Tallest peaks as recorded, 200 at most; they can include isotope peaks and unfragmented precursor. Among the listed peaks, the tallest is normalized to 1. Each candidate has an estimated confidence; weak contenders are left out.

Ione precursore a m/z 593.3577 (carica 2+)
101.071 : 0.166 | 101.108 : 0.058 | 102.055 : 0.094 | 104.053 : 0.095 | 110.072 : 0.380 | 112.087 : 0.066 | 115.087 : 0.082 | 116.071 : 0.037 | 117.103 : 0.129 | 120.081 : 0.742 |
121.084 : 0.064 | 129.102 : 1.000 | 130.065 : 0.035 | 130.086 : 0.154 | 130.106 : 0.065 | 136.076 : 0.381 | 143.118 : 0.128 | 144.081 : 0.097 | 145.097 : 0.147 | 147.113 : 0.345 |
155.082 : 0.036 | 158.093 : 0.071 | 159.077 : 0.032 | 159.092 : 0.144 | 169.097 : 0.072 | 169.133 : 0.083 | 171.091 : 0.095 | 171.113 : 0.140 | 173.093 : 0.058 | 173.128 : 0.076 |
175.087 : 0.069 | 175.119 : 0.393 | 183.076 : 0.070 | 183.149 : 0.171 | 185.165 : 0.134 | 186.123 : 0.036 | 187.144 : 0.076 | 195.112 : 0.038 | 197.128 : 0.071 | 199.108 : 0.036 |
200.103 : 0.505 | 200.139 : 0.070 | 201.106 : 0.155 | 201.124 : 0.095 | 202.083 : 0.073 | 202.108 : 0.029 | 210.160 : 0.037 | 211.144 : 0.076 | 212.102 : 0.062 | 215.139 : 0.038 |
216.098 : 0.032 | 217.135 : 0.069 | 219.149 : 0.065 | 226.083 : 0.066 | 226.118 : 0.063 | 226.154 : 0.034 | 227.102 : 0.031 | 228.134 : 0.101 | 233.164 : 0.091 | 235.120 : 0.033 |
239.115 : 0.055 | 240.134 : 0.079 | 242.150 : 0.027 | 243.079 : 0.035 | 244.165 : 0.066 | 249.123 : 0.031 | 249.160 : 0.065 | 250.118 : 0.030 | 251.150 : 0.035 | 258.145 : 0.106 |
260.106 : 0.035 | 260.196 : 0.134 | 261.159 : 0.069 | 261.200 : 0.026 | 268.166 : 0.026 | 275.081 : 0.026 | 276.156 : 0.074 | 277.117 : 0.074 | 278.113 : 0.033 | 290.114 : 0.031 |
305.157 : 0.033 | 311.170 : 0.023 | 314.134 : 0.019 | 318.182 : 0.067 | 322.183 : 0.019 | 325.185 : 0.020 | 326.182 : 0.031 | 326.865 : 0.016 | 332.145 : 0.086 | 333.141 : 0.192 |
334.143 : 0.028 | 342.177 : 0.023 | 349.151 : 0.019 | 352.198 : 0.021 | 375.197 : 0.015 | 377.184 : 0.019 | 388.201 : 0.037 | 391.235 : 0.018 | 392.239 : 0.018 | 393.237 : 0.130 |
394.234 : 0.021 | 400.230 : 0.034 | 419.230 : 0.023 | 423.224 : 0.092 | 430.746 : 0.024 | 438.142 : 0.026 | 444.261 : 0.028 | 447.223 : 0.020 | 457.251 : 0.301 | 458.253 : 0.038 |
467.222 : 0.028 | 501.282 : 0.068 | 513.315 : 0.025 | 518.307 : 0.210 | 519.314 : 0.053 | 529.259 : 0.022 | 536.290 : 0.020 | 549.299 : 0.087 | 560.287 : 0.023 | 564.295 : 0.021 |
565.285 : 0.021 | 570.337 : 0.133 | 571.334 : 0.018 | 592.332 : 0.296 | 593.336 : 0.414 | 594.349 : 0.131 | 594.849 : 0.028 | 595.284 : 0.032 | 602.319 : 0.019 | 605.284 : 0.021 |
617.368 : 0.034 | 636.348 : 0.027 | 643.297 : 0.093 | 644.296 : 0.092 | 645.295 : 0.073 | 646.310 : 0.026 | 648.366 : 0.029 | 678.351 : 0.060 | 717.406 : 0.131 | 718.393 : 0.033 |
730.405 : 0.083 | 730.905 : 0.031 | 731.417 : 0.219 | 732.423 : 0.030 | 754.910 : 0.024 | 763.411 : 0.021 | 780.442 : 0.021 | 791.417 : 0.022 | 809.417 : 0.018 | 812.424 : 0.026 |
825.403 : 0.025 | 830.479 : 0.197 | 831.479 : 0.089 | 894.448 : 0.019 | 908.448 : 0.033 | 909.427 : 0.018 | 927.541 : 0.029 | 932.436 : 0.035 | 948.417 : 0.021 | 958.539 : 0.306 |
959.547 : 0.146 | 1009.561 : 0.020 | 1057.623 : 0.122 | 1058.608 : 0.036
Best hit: KVQVNVPVFR
Estimated confidence: 99%
Other possibilities: none
Mods: none; Chemical formula: C55H92N16O13; Calculated monoisotopic mass: 1184.7030 Da; Precursor error: -1.8 ppm; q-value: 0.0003; Organism: Neurospora crassa; Order not shown by the fragments: P7-V8
Identified fragments: y1 at 175.119, y2 at 322.183, y4 at 518.307, y5 at 617.368, y6 at 731.417, y7 at 830.479, y8 at 958.539, y9 at 1057.623, y1-NH3 at 158.093, y2-NH3 at 305.157, y4-NH3 at 501.282, b2-H2O at 210.160, b2-NH3 at 211.144, a1 at 101.108, internal-NVP at 311.170, internal-QVN at 342.177, Imm-Q at 101.071, Imm-R-NH3 at 112.087, Imm-F at 120.081, Imm-F 13C at 121.084, y4 13C at 519.314, y6 13C at 732.423, y7 13C at 831.479, y8 13C at 959.547

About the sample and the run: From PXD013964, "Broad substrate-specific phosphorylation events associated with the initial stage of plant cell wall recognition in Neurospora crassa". The material is from Neurospora crassa. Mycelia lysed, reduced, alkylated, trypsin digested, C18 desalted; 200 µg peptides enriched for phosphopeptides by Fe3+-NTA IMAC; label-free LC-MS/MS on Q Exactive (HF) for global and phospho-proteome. The sample: strain: FGSC 2489; genotype: wild type; medium: Vogel's salts, pre-grown on 2% sucrose; treatment: glucomannodextrins; dose: 2 mM; time: 2 minute. Protein cleavage by trypsin.